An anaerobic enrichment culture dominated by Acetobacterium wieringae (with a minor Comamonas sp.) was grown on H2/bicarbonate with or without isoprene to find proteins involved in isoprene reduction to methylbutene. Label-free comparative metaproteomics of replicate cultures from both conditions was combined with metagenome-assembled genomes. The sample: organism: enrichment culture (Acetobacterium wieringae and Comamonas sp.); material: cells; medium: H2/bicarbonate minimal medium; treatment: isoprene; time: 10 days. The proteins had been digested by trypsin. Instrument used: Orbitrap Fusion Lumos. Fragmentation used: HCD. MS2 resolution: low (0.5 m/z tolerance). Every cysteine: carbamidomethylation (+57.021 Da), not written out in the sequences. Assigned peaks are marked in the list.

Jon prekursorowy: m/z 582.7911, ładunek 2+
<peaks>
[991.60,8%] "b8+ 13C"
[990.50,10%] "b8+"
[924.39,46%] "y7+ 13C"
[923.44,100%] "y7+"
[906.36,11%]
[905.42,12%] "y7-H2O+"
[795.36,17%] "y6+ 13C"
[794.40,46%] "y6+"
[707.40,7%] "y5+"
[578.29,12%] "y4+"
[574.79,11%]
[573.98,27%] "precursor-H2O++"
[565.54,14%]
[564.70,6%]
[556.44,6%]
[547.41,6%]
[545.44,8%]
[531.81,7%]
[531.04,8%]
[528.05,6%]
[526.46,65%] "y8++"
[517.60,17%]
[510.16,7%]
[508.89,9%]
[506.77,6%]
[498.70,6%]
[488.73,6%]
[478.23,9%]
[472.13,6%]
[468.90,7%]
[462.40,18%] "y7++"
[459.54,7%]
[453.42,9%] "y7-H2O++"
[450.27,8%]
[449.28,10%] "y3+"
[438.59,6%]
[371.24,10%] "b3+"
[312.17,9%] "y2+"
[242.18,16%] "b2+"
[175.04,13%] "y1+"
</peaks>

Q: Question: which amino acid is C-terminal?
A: R, that is, arginine.

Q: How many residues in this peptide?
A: Its length is 9 residues.

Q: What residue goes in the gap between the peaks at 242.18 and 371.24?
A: It works out to 129.06, which fits glutamate (E) (residue mass 129.04).

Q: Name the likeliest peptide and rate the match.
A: LKESEEHHR
Estimated confidence: secure, 99%
Other contenders: none found